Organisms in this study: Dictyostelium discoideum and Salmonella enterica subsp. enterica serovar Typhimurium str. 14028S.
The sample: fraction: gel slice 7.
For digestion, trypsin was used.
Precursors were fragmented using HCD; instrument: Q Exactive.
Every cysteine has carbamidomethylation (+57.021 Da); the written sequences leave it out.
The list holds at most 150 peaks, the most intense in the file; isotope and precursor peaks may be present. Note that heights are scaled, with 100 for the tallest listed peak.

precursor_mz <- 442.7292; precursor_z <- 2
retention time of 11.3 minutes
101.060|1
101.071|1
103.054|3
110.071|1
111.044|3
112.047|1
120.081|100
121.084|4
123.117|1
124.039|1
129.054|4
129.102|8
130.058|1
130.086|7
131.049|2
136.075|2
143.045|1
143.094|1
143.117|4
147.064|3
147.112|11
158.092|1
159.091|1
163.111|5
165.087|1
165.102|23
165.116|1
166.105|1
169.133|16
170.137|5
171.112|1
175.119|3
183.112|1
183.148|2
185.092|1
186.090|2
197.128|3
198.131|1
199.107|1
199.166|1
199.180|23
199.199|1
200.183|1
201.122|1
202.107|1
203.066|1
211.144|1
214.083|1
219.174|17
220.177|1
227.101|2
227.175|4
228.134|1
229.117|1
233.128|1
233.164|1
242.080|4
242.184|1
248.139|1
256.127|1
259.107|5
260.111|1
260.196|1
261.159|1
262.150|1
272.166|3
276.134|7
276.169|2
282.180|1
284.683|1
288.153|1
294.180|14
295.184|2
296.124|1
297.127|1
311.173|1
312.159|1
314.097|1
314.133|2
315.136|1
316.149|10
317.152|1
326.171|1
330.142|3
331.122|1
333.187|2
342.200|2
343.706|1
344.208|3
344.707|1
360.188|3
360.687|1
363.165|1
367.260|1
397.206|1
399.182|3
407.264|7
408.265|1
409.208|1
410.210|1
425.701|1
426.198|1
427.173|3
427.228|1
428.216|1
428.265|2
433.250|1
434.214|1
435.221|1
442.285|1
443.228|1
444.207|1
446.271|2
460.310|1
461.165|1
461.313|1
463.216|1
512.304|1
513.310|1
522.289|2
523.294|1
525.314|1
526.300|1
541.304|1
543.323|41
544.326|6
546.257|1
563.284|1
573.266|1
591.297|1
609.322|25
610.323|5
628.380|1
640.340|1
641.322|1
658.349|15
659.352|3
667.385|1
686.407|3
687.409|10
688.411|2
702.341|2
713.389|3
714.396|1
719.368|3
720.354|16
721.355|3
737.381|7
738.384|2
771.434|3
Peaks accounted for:
y1 +K: 147.11
y2 +F: 294.18
y3 +L: 407.26
y4 +D: 522.29
y5 +S: 609.32
y6 +Q: 737.38
b2 +FQ: 276.13
b3 +S: 363.17
y1-H2O: 129.10
y1-NH3: 130.09
y2-H2O: 276.17
y6-H2O: 719.37
y6-NH3: 720.35
y6-H2O^2: 360.19
b2-NH3: 259.11
b4-NH3: 461.17
b5-H2O: 573.27
a2: 248.14
p-NH3^2: 434.21
internal DL-CO: 201.12
internal SD: 203.07
internal DL: 229.12
internal LF-CO: 233.16
internal LF: 261.16
internal SDL: 316.15
internal QSD: 331.12
internal QSDL: 444.21
internal SDLF: 463.22
imm. Q: 101.07
imm. F: 120.08
imm. F 13C: 121.08
b2-NH3 13C: 260.11
y2 13C: 295.18
internal SDL 13C: 317.15
y6-H2O^2 13C: 360.69
y3 13C: 408.27
y4 13C: 523.29
y5 13C: 610.32
y6-NH3 13C: 721.36
y6 13C: 738.38
First choice: FQSDLFK
Estimated confidence: near certain
Elemental formula: C42H61N9O12; Calculated mass: 883.4440 Da; Precursor mass error: -0.1 ppm; Share of listed intensity explained: 46%; Protein: Large ribosomal subunit protein eL32 (rpl32, Q55AB5); Protein's organism: Dictyostelium discoideum; Measured neutral mass: 883.444 Da; Residues whose order the peaks leave open: none